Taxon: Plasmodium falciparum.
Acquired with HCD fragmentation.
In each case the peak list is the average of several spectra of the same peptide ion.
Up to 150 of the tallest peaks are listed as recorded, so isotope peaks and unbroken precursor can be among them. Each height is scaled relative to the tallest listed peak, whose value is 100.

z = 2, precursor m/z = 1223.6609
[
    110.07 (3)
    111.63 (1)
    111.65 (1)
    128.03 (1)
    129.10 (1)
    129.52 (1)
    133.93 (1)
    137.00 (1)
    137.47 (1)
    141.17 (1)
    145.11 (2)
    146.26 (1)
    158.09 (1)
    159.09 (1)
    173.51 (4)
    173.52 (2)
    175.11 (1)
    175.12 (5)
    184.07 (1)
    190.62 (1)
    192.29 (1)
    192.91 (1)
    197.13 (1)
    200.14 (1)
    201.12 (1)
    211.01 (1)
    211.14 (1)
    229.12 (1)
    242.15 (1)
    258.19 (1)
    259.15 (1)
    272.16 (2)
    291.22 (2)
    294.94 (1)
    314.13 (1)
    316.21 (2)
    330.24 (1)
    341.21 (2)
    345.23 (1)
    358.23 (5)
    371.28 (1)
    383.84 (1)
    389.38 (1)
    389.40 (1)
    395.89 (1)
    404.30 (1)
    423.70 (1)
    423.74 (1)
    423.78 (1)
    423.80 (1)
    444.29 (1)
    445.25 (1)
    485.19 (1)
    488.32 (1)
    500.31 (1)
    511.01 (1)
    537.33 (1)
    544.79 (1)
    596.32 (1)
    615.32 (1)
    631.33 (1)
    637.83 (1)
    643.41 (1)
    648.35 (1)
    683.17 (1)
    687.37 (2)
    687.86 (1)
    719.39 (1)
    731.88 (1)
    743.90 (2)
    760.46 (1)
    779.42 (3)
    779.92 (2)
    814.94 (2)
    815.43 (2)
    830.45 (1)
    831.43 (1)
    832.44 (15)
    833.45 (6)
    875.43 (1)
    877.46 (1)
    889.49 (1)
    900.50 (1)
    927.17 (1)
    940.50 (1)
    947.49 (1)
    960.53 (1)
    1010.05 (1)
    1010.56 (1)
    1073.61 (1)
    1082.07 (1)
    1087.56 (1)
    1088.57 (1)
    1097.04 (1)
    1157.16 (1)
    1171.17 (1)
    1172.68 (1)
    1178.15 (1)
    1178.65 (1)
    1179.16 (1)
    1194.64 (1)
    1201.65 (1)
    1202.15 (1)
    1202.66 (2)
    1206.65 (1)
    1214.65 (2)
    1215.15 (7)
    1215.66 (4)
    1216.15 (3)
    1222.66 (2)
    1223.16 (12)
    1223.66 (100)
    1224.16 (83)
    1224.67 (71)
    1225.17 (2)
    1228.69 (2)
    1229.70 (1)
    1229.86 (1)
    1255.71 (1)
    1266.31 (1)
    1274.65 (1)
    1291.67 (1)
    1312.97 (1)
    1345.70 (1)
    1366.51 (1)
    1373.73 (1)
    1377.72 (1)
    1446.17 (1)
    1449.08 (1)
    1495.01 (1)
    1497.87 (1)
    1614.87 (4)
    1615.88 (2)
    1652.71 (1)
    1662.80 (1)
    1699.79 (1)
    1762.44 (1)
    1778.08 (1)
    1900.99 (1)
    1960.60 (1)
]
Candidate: (itraq4)-GRPVYDGQAWVLAAVAC(cam)TVLR - 99%
PTMs: an iTRAQ 4-plex tag on the N-terminus and carbamidomethylation on C17
Molecular formula: C107[13C]3H176N31[15N]O29S
Matched intensity: 77%
Bond coverage: 11 of 20
Annotated peaks:
ion	m/z
tag ion	145.11
y1-17	158.09
Imm-W	159.09
y1	175.12
int. PV	197.13
int. TV	201.12
int. AAV	242.15
a2	330.24
b2-17	341.21
b2	358.23
y4	488.32
b10(2+)	637.83
y5	648.35
b11(2+)	687.37
b11(2+) isotope	687.86
y6	719.39
b12(2+)	743.90
b13(2+)	779.42
b13(2+) isotope	779.92
b14(2+)	814.94
b6-17	815.43
b6	832.44
b6 isotope	833.45
y9	960.53
y10	1073.61
y11	1172.68
prec-18(2+)	1214.65
prec-17(2+)	1215.15
prec-17(2+) isotope	1215.66
prec-17(2+) 2nd isotope	1216.15
prec(2+)	1223.66
prec(2+) isotope	1224.16
prec(2+) 2nd isotope	1224.67
prec(2+) 3rd isotope	1225.17
b10	1274.65
a11	1345.70
b11	1373.73
y15	1614.87
y15 isotope	1615.88